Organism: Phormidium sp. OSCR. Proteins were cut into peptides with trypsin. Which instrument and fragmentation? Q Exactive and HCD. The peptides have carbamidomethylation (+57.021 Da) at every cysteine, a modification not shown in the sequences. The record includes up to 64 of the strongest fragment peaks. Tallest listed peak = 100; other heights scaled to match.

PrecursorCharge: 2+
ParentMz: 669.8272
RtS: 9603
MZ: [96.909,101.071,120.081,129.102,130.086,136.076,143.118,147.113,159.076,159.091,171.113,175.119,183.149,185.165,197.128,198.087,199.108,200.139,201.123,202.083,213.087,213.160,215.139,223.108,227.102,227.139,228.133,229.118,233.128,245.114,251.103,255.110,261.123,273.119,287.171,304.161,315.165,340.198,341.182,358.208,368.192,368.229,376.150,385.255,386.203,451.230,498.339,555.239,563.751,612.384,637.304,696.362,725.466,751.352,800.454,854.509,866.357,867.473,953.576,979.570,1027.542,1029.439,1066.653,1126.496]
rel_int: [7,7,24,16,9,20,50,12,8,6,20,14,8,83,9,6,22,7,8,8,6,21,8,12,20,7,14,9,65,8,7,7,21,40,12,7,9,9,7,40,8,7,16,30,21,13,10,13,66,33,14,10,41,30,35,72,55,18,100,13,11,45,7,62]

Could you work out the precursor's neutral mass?
1337.640 Da, calculated as (m/z − 1.00728) × 2.

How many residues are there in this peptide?
Residue count: 10.

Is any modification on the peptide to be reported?
Negative.

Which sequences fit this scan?
1. LVPYDNWFRE [99%]

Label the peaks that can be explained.
y2 +RE: 304.161
y3 +F: 451.230
y4 +W: 637.304
y5 +N: 751.352
y7 +YD: 1029.439
y8 +P: 1126.496
y8++: 563.751
b2 +LV: 213.160
y8-NH3++: 555.239
a2: 185.165
int PYD: 376.150
imm(F): 120.081
imm(Y): 136.076
imm(W): 159.091

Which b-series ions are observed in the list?
b2.

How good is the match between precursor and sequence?
Theoretical m/z 669.8275; mass error -0.4 ppm.